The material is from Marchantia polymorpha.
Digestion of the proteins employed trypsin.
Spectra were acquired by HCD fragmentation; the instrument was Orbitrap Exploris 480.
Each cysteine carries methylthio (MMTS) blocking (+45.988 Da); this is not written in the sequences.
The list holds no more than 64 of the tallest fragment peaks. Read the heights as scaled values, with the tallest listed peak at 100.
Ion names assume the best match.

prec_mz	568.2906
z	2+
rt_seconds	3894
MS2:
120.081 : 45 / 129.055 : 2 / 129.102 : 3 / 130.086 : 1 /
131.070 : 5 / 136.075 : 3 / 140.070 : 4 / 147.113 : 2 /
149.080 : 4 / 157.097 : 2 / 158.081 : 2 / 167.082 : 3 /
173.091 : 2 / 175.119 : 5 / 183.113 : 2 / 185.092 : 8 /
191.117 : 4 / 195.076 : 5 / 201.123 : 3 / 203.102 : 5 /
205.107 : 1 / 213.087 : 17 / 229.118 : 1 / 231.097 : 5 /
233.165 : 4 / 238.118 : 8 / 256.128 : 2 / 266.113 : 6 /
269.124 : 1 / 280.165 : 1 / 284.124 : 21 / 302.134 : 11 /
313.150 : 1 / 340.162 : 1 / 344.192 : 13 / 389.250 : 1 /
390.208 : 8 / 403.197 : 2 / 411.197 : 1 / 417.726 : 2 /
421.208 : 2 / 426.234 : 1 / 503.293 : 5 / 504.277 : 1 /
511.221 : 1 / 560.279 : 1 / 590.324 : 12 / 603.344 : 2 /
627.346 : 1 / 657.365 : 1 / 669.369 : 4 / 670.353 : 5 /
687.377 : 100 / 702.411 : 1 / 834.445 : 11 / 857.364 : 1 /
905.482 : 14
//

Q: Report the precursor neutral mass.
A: It is 1134.567 Da, since (m/z − 1.00728) × 2 gives that value.

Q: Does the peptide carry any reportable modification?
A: Nope.

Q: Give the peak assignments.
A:
175.119 → y1 +R
390.208 → y4 +GAS
503.293 → y5 +L
590.324 → y6 +S
687.377 → y7 +P
344.192 → y7^2+
834.445 → y8 +F
417.726 → y8^2+
905.482 → y9 +A
231.097 → b2 +ET
302.134 → b3 +A
669.369 → y7-H2O
670.353 → y7-NH3
213.087 → b2-H2O
284.124 → b3-H2O
203.102 → a2
157.097 → int PS-CO
167.082 → int PS-H2O
173.091 → int TA
183.113 → int SL-H2O
185.092 → int PS
201.123 → int SL
403.197 → int AFPS
426.234 → int PSLGA
120.081 → imm(F)

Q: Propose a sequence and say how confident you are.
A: ETAFPSLGASR
Certainty: 99%
Other possibilities: none close